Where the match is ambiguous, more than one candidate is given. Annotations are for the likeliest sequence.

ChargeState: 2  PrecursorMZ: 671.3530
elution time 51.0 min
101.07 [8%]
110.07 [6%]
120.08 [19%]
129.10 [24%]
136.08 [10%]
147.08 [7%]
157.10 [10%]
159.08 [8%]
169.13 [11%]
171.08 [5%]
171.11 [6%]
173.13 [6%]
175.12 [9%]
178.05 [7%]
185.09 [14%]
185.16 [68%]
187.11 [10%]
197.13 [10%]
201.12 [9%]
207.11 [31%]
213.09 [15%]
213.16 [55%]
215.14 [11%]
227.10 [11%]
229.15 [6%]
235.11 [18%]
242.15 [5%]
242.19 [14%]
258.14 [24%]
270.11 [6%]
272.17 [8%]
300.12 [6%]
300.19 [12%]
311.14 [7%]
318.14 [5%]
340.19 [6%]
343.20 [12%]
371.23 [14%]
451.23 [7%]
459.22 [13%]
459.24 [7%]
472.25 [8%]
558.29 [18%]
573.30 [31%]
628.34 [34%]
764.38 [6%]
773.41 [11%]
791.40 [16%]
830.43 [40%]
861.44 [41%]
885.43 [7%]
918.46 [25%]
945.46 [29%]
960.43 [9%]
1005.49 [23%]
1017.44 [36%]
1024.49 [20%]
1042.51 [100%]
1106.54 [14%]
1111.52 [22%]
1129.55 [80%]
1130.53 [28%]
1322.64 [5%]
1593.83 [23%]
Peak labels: 175.12 -> y1, 272.17 -> y2, 343.20 -> y3, 472.25 -> y4, 573.30 -> y5, 773.41 -> y7, 830.43 -> y8, 945.46 -> y9, 1042.51 -> y10, 1129.55 -> y11, 213.16 -> b2, 300.19 -> b3, 1024.49 -> y10-H2O, 185.16 -> a2, 157.10 -> int(SP-CO), 159.08 -> int(GT), 173.13 -> int(TV-CO), 185.09 -> int(SP), 187.11 -> int(VS), 201.12 -> int(TV), 213.09 -> int(PD), 258.14 -> int(GTV), 270.11 -> int(PDG), 300.12 -> int(SPD)
Proposed peptide: LVSPDGTVTEAPR
Confidence: near certain
Also possible: -
Calculated monoisotopic mass: 1340.6936 Da
Mass error: -1.6 ppm
Matched intensity: 51%
Bonds covered: 10 of 12
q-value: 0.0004
Source protein: Putative adenosylhomocysteinase 3 (Ahcyl2, Q68FL4)
Organism: Mus musculus

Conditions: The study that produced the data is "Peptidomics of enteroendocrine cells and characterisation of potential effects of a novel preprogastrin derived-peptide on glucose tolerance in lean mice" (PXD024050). Sample origin: Mus musculus. No protease digestion was performed before the peptides were measured. Run on Q Exactive.